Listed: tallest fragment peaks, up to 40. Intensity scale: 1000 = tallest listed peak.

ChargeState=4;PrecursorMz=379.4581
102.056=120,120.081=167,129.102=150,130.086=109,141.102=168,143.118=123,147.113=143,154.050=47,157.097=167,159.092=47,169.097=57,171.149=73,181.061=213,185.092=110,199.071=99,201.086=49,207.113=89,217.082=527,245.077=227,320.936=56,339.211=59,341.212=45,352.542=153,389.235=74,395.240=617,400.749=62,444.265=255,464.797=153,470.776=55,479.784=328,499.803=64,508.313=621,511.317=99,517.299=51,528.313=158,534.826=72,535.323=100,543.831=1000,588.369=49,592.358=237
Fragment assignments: y1 +K = 147.113, y7²⁺ = 464.797, y8²⁺ +S = 508.313, y8³⁺ = 339.211, y9²⁺ +A = 543.831, y10²⁺ +P = 592.358, y10³⁺ = 395.240, b2 +DE = 245.077, y1-H2O = 129.102, y1-NH3 = 130.086, y8-NH3²⁺ = 499.803, y9-H2O²⁺ = 534.826, y9-NH3²⁺ = 535.323, a2 = 217.082, int(PA-CO) = 141.102, int(SP-CO) = 157.097, int(PA) = 169.097, int(SP) = 185.092, imm(E) = 102.056, imm(W) = 159.092
Best match: DESPASWRLGLRK (99%)
Calculated mass: 1513.8001 Da; Backbone bonds with an ion: 6 of 12; Protein: Protein phosphatase 1 regulatory subunit 12A (Ppp1r12a, Q9DBR7); Species: Mus musculus; Neutral mass: 1513.803 Da

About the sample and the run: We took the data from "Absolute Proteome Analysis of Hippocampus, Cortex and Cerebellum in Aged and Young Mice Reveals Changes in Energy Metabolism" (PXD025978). Sampled organism(s): Mus musculus. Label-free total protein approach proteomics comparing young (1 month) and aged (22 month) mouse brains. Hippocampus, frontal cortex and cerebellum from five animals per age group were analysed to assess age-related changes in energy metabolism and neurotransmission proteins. Recorded for this sample: strain: C57BL/10J; extract: SDS lysate, MED FASP LysC and trypsin digest. The digest was prepared with trypsin. Run on Q Exactive HF, fragmented with HCD.